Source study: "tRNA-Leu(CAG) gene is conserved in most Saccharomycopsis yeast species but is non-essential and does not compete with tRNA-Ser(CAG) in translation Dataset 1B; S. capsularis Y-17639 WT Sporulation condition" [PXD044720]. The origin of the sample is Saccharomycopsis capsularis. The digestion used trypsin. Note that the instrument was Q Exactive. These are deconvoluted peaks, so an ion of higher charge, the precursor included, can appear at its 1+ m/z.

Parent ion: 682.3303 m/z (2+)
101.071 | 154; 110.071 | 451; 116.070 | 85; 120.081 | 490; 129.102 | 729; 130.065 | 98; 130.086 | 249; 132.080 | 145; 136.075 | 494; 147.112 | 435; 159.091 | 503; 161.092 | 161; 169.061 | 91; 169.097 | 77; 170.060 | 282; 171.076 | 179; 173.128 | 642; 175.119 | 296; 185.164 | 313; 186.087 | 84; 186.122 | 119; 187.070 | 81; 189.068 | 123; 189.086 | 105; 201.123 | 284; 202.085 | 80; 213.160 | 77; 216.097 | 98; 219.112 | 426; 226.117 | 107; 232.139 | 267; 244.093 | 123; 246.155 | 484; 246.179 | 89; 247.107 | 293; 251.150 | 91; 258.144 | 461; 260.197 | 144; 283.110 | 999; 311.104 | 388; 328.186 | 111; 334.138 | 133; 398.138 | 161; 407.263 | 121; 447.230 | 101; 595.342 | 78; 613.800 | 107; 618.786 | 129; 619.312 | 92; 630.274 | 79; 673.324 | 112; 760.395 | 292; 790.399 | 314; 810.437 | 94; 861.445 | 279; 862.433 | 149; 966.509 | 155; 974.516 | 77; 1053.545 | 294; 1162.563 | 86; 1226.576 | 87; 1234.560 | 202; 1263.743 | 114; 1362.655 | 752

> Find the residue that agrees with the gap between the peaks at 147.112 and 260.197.
The gap comes to 113.085. The residue that fits is leucine or isoleucine (L/I), residue mass 113.084.

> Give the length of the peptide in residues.
A total of 12 residues.

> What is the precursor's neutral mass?
By the relation M = (m/z − 1.00728) × 2, M is 1362.646 Da.

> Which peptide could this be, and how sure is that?
1. M[Oxidation]YSGVNTSTFLK | high, 99%

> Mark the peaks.
F immonium 120.081; y1-H2O 129.102; y1-NH3 130.086; Y immonium 136.075; y1 147.112; b2-CH4SO 247.107; y2 260.197; a2 283.110; b2 311.104; b3-CH4SO 334.138; b3 398.138; y3 407.263; y5 595.342; precursor-H2O²⁺ 673.324; y7 810.437; y9 966.509; y10 1053.545